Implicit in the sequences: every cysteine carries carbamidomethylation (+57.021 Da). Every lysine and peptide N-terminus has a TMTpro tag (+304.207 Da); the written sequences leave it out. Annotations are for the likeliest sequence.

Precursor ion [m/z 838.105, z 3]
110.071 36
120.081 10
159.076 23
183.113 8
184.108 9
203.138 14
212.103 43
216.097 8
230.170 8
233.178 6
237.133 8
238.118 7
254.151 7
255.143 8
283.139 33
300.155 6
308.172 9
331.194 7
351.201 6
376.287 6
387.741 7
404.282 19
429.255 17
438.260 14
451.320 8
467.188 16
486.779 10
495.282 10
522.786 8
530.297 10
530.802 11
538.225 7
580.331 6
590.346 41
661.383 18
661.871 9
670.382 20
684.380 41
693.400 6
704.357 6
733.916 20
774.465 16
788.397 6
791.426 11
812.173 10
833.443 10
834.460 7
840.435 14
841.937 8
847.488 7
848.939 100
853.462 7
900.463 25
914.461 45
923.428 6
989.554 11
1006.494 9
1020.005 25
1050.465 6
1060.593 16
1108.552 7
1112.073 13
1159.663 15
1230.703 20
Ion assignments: 203.14: y2, 404.28: b1, 590.35: b3, 661.38: b4, 774.47: b5, 989.55: b7, 1060.59: b8, 1159.66: b9, 1230.70: b10, 684.38: b11++, 733.92: b12++, 791.43: b13++, 848.94: b14++, 914.46: b15++, 1020.01: b17++, 1112.07: b19++, 840.44: b14-NH3++, 376.29: a1, 159.08: int SA, 184.11: int PN-CO, 212.10: int PN, 216.10: int TN, 237.13: int HV, 283.14: int PNA, 300.16: int DAL, 308.17: int VAH, 467.19: int HVDD, 110.07: imm. H
Peptide candidates: {"VADALTNAVAHVDDMPNALSAL": "99%"}
Formula: C102[13C]7H179N27[15N]2O36S
Calculated monoisotopic mass: 2511.2964 Da
Cleavages seen: 16 of 21
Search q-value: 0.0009
Protein's organism: Homo sapiens
Measured neutral mass: 2511.293 Da
Specificity: one end was not made by the enzyme

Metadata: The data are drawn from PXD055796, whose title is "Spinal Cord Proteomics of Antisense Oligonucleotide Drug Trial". Source species: Homo sapiens. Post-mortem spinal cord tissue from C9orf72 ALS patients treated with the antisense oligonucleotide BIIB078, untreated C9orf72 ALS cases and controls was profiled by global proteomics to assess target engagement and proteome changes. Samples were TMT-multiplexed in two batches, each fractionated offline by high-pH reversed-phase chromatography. Experimental condition: run type: fraction series; material: spinal cord tissue; extract: high-pH reversed-phase peptide fraction; fraction: 87. The proteins had been digested by trypsin. The peptide ions were fragmented by HCD; the mass spectrometer was Orbitrap Astral.